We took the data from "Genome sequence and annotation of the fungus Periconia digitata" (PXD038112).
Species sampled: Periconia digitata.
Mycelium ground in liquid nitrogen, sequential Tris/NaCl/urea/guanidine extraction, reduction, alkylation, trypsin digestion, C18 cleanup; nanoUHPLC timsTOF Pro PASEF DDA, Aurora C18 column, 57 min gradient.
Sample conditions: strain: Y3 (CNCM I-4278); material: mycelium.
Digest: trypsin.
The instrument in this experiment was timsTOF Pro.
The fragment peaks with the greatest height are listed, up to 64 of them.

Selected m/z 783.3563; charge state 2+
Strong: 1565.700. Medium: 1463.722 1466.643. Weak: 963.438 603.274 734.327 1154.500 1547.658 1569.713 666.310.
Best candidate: VPYDQPEASSDMVK (confidence 0.60); else anything else (confidence 0.40)
Observed mass: 1564.698 Da
Fragment annotation: [(1466.643, "y13+"), (963.438, "y9+"), (603.274, "b5+"), (666.310, "y6+")]